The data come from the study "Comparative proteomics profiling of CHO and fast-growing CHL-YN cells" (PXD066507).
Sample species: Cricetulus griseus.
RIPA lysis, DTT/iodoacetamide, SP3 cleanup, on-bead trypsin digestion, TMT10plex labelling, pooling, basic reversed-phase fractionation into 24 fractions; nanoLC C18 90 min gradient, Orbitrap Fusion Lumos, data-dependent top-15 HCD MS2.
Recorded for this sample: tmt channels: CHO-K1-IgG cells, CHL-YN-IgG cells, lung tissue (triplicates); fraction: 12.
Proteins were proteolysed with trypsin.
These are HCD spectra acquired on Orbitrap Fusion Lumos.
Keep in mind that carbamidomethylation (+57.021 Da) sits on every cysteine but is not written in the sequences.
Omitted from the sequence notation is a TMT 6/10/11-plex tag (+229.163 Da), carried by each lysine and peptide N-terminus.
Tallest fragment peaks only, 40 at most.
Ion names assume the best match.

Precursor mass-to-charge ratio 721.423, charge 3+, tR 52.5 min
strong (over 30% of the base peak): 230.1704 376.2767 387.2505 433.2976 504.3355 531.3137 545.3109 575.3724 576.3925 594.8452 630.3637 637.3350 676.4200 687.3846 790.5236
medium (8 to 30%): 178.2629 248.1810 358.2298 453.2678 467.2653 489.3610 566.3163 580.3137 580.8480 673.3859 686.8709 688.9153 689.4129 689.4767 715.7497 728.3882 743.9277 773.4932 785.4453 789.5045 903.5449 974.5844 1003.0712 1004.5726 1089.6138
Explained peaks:
m/z 230.1704: intact tag
m/z 358.2298: b1+
m/z 376.2767: y1+
m/z 433.2976: y2+
m/z 504.3355: y3+
m/z 545.3109: b5++
m/z 575.3724: y4+
m/z 594.8452: b6++
m/z 630.3637: b7++
m/z 676.4200: y5+
m/z 687.3846: b8++
m/z 715.7497: precursor-NH3+++
m/z 743.9277: b9++
m/z 785.4453: b10-H2O++
m/z 789.5045: y6+
m/z 903.5449: y7+
m/z 974.5844: y8+
m/z 1089.6138: b5+
Likeliest peptide: QMKNEVANLTAAGK
Probability correct: 99%
Could also be: none close
Mods: only the fixed ones | Chemical formula: C85[13C]12H167N22[15N]3O27S | Share of listed intensity explained: 59% | Backbone bonds with an ion: 10 of 13 | Protein match: ATP synthase subunit gamma (LOC100760824, G3GR61) | Position in protein: 113-126 | Observed mass: 2161.247 Da | Residues whose order the peaks leave open: M2-E5